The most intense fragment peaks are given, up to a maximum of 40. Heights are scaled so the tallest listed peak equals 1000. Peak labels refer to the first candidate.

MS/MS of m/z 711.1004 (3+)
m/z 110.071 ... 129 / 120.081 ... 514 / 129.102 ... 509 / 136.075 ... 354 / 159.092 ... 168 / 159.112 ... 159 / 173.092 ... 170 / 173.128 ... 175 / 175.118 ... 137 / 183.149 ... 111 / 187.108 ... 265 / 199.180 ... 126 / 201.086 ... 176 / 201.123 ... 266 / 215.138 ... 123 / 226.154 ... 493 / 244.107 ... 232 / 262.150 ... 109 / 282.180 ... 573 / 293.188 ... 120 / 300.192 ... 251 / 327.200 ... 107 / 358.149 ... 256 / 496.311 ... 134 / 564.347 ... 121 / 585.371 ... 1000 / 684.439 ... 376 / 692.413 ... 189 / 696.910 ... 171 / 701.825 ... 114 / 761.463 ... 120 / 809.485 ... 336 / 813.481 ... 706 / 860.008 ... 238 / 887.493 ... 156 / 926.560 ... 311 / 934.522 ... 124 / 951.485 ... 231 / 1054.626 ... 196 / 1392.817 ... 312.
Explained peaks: {"175.118": "y1", "262.150": "y2", "585.371": "y5", "293.188": "y5^2", "684.439": "y6", "813.481": "y7", "926.560": "y8", "1054.626": "y9", "1392.817": "y12", "696.910": "y12^2", "809.485": "y14^2", "860.008": "y15^2", "187.108": "b2", "300.192": "b3", "282.180": "b3-18", "496.311": "b5-18", "159.112": "a2", "173.128": "SL-28 internal", "201.123": "SL internal", "215.138": "LT internal", "226.154": "PK internal", "327.200": "TPK internal", "564.347": "PKPLQ internal"}
Possible peptides:
1. VSLLTPKPLQQLEVPLISR (confident)
Modified residues: none; Formula: C98H171N25O27; Theoretical neutral mass: 2130.2776 Da; Error: +0.8 ppm; Bond coverage: 12 of 18; Neutral mass: 2130.279 Da

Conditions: This sample is of Homo sapiens origin. The sample: material: urine; clinical group: healthy; extract: protein fraction (ultrafiltration retentate, digested); fraction: fraction 6; method: LC-MS/MS, Q Exactive. Fragmentation was done with HCD.